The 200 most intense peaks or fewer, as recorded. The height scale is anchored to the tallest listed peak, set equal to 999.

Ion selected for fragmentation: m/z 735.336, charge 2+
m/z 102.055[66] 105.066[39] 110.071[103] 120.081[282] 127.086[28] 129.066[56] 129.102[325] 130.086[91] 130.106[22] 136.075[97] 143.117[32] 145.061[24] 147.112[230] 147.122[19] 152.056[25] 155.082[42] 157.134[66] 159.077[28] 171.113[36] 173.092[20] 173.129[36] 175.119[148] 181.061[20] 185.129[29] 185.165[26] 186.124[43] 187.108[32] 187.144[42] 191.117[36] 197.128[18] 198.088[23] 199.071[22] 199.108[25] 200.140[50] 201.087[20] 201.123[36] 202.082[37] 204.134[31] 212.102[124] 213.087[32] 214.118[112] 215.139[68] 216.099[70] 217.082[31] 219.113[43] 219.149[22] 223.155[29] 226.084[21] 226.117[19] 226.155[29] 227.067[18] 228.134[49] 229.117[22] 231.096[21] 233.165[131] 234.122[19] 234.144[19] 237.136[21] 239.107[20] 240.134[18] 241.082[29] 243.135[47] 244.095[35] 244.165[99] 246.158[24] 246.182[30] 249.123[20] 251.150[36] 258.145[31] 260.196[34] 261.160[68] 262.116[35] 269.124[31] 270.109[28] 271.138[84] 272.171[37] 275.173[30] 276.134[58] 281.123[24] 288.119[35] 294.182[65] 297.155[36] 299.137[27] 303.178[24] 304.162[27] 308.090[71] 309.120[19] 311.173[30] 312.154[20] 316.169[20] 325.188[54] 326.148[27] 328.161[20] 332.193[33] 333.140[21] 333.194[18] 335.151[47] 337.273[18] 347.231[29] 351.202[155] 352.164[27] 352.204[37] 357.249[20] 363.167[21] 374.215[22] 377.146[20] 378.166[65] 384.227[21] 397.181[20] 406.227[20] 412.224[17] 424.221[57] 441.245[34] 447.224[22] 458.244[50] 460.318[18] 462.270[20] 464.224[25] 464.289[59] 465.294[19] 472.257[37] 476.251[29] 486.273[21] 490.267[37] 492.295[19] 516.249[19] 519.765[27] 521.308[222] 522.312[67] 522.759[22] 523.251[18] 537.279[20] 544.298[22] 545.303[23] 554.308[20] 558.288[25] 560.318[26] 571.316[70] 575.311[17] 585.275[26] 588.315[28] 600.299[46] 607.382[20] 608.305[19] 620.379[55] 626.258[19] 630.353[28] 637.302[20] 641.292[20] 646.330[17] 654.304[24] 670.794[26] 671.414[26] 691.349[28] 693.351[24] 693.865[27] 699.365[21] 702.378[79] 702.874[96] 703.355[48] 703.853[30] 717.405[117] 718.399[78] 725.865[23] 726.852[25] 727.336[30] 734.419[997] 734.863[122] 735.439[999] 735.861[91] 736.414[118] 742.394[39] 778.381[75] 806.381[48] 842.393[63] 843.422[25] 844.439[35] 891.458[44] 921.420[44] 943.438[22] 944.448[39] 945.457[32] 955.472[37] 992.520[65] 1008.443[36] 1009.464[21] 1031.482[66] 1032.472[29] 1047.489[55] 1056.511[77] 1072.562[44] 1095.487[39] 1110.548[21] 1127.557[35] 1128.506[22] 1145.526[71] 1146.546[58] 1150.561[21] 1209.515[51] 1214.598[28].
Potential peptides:
- LFNSSDNM(+15.99)QIER: 0.90
Modified residues: oxidation on M8; Formula: C60H96N18O23S; Explained intensity: 11%; Bond coverage: 8 of 11; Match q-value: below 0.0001; Neutral mass: 1468.657 Da
Assignments: 102.055 is Imm-E; 120.081 is Imm-F; 175.119 is y1; 233.165 is a2; 261.160 is b2; 304.162 is y2; 545.303 is y4; 806.381 is y6; 921.420 is y7; 944.448 is y8-64; 945.457 is y8-64 13C; 1008.443 is y8; 1031.482 is y9-64; 1095.487 is y9; 1145.526 is y10-64; 1209.515 is y10

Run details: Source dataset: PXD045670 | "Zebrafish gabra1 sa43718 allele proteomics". Sampled organism(s): Danio rerio. Sample details: material: whole brain homogenate. Digestion of the proteins employed trypsin. The instrument was Q Exactive.